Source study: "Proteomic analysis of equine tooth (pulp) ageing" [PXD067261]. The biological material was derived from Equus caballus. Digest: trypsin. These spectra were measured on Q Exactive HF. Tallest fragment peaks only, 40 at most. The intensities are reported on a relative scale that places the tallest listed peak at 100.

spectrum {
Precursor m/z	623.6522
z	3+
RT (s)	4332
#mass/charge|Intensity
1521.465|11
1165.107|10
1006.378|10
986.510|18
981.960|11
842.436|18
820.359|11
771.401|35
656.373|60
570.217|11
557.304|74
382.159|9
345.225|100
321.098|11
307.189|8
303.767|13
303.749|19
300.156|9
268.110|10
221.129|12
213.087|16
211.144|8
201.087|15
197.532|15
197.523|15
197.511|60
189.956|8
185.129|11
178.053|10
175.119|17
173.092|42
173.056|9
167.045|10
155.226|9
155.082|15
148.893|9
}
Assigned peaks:
175.119: y1
345.225: y3
557.304: y5
656.373: y6
771.401: y7
842.436: y8
570.217: b7-H2O
173.056: internal DG
185.129: internal AL
213.087: internal PD
300.156: internal LAD
Candidate peptides:
#1 ADGSDAALAAALADVPDLGR, 0.90
Theoretical neutral mass: 1867.9276 Da
Mass error: +3.8 ppm
Explained intensity: 49%
Bonds covered: 6 of 19
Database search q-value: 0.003
From protein: 1,4-alpha-glucan-branching enzyme (GBE1, Q6EAS5)
Taxon: Equus caballus